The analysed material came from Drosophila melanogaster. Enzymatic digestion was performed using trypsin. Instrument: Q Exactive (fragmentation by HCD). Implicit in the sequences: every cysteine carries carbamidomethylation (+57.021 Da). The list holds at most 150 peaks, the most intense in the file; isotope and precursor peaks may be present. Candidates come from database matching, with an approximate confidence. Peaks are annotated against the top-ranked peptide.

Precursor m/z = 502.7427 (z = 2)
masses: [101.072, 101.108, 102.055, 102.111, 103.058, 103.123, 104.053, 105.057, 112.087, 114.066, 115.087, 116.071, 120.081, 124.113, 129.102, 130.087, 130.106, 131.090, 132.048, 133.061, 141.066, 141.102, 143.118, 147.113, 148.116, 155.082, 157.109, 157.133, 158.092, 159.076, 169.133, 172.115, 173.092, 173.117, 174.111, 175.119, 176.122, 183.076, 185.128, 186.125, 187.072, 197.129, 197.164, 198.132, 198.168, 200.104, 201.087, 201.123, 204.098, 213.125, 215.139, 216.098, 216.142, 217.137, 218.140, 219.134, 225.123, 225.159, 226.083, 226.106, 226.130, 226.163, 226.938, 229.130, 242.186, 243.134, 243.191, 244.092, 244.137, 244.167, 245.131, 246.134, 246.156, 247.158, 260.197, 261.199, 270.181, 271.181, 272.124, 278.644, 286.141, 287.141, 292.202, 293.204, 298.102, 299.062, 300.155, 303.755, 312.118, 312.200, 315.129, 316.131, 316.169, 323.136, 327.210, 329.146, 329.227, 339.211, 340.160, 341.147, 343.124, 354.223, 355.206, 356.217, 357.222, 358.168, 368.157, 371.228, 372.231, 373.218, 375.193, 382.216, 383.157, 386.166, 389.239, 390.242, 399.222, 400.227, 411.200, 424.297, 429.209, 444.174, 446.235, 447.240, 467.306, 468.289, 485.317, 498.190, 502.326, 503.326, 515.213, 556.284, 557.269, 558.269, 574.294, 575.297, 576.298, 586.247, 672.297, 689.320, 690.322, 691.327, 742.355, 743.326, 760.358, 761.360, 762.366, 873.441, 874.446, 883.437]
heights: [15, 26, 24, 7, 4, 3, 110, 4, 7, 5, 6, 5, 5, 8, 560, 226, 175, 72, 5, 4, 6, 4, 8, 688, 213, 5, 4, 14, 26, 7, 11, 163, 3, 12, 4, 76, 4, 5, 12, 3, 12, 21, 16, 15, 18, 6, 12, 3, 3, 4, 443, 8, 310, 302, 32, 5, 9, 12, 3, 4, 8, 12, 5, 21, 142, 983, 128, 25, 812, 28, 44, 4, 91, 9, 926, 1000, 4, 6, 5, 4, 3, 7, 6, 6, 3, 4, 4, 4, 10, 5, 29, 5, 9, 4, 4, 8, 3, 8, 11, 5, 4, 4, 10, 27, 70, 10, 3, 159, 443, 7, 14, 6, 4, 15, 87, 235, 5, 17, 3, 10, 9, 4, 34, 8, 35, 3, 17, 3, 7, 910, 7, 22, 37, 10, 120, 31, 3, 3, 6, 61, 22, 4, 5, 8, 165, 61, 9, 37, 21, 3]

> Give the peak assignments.
175.12 y1; 246.16 y2; 446.24 y4; 574.29 y5; 689.32 y6; 760.36 y7; 873.44 y8; 245.13 b2; 316.17 b3; 157.11 y1-18; 158.09 y1-17; 229.13 y2-17; 358.17 y3-17; 429.21 y4-17; 556.28 y5-18; 557.27 y5-17; 278.64 y5-18^2; 672.30 y6-17; 743.33 y7-17; 217.14 a2; 101.07 imm. Q; 102.06 imm. E; 104.05 imm. M; 112.09 imm. R-17; 103.06 imm. E+i; 105.06 imm. M+i; 176.12 y1+i; 218.14 a2+i; 246.13 b2+i; 247.16 y2+i; 447.24 y4+i; 558.27 y5-17+i; 575.30 y5+i; 576.30 y5+2i; 690.32 y6+i; 691.33 y6+2i; 761.36 y7+i; 762.37 y7+2i; 874.45 y8+i

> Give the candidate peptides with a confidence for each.
MLADQAEAR
Assignment confidence: near certain

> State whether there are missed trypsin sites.
No missed cleavages.